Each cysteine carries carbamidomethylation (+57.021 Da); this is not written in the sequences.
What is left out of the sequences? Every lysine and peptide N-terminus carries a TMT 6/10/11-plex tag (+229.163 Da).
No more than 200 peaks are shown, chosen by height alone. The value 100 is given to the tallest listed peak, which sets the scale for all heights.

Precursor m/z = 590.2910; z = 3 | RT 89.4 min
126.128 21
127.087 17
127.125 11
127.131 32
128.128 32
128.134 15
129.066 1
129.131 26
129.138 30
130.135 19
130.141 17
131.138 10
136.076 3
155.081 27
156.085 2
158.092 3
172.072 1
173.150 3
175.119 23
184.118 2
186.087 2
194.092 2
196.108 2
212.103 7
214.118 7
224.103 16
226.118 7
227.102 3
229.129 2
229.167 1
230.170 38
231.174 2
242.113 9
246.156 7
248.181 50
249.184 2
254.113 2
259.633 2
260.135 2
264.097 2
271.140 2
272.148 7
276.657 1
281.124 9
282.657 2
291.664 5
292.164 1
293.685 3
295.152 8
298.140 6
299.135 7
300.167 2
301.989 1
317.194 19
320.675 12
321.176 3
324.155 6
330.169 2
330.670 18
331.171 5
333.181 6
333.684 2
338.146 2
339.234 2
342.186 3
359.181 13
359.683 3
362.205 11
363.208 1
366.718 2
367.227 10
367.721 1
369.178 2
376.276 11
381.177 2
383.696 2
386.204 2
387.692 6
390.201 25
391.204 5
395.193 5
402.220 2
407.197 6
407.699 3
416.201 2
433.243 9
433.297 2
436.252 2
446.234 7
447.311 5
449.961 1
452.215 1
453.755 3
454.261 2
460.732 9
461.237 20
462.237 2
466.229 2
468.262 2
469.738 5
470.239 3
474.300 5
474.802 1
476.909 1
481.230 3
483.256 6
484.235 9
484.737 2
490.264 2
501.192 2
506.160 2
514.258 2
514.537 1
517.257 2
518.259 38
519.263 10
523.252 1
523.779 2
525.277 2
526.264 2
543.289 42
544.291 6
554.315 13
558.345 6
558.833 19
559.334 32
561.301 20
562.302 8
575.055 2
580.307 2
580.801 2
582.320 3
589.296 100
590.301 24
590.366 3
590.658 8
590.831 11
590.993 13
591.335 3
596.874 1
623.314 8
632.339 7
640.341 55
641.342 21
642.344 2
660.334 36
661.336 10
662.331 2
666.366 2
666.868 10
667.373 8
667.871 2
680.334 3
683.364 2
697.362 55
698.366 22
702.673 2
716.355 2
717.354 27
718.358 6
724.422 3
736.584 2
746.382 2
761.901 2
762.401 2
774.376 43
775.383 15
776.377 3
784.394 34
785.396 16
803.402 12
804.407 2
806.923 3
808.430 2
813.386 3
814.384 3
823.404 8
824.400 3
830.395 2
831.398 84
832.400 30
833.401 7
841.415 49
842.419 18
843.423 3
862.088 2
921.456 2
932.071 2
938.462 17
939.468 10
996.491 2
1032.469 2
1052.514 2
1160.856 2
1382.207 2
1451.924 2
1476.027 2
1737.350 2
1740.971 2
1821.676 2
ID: CAGAAGGGPGSGPPEAAR
Estimated probability: 0.99
PTMs: only the fixed ones
Elemental formula: C69[13C]4H118N23[15N]O25S
Error: -0.8 ppm
Share of listed intensity explained: 67%
Observed mass: 1767.851 Da
Order not shown by the fragments: none
Assigned peaks: 175.119 y1 | 246.156 y2 | 317.194 y3 | 446.234 y4 | 543.289 y5 | 272.148 y5++ | 640.341 y6 | 320.675 y6++ | 697.362 y7 | 784.394 y8 | 841.415 y9 | 938.462 y10 | 469.738 y10++ | 1052.514 y12 | 390.201 b1 | 461.237 b2 | 518.259 b3 | 660.334 b5 | 717.354 b6 | 774.376 b7 | 831.398 b8 | 158.092 y1-NH3 | 229.129 y2-NH3 | 300.167 y3-NH3 | 525.277 y5-H2O | 526.264 y5-NH3 | 623.314 y6-NH3 | 680.334 y7-NH3 | 383.696 y8-H2O++ | 823.404 y9-H2O | 460.732 y10-H2O++ | 813.386 b8-H2O | 362.205 a1 | 433.243 a2 | 490.264 a3 | 632.339 a5 | 746.382 a7 | 803.402 a8 | 127.087 internal GP-CO | 129.066 internal AG | 155.081 internal GP | 172.072 internal GGG | 186.087 internal AGG | 212.103 internal GGP | 224.103 internal PGS-H2O | 227.102 internal PE | 242.113 internal PGS | 271.140 internal AGAA | 298.140 internal PEA | 299.135 internal GPGS | 324.155 internal PPE | 369.178 internal PEAA | 381.177 internal GPPE | 395.193 internal PPEA | 466.229 internal PPEAA | 230.170 whole tag | 126.128 reporter | 127.125 reporter | 127.131 reporter | 128.128 reporter | 128.134 reporter | 129.131 reporter | 129.138 reporter | 130.135 reporter | 130.141 reporter | 131.138 reporter | 156.085 internal GP M+1 | 231.174 whole tag M+1 | 321.176 y6++ M+1 | 363.208 a1 M+1 | 391.204 b1 M+1 | 462.237 b2 M+1 | 470.239 y10++ M+1 | 519.263 b3 M+1 | 544.291 y5 M+1 | 641.342 y6 M+1 | 642.344 y6 M+2 | 661.336 b5 M+1 | 698.366 y7 M+1 | 718.358 b6 M+1 | 775.383 b7 M+1 | 785.396 y8 M+1 | 804.407 a8 M+1 | 814.384 b8-H2O M+1 | 824.400 y9-H2O M+1 | 832.400 b8 M+1 | 833.401 b8 M+2 | 842.419 y9 M+1 | 843.423 y9 M+2 | 939.468 y10 M+1

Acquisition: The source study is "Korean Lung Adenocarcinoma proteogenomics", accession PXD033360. Organism(s): Homo sapiens. The sample: material: lung tissue; clinical group: never-smoker lung adenocarcinoma without EGFR or ALK alteration; extract: tryptic peptides, high-pH reversed-phase fraction, global proteome; fraction: 17. Enzyme used for proteolysis: trypsin. The fragmentation method was HCD, and the measurements were made on Q Exactive.